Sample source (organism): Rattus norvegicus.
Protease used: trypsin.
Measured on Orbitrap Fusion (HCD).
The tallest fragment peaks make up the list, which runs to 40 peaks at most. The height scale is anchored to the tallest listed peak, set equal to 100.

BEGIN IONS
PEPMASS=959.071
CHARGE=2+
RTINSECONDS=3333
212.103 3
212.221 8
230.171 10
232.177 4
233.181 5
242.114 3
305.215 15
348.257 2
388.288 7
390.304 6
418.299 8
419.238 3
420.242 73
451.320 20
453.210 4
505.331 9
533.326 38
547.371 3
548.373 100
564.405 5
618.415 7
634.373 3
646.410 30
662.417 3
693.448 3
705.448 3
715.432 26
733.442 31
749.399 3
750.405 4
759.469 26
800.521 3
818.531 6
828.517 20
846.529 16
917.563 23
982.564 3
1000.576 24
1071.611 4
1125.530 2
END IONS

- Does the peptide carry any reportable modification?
  Yes, it is modified: a TMTpro tag on the N-terminus and a TMTpro tag on K13.

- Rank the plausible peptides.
  [TMTpro]-DIISLAPGSPNPK[TMTpro] - 99%

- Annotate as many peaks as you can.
  y(1) = 451.320, y(2) = 548.373, y(3) = 662.417, y(4) = 759.469, y(7) = 1000.576, y(8) = 1071.611, b(1) = 420.242, b(2) = 533.326, b(3) = 646.410, b(4) = 733.442, b(5) = 846.529, b(6) = 917.563, y(7)-H2O = 982.564, b(4)-H2O = 715.432, b(5)-H2O = 828.517, a(2) = 505.331, a(3) = 618.415, a(4) = 705.448, a(5) = 818.531, int(PN) = 212.103, int(PGS) = 242.114, int(PGSPN) = 453.210, cleaved tag = 305.215

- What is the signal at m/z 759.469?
  m/z 759.469 is assigned as y(4), that is, the last 4 residues (PNPK), charge 1+.

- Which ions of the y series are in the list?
  y1, y2, y3, y4, y7 and y8.

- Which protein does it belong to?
  Kynurenine/alpha-aminoadipate aminotransferase, mitochondrial (Aadat, Q64602), residues 32 to 44.

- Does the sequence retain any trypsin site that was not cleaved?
  No, none.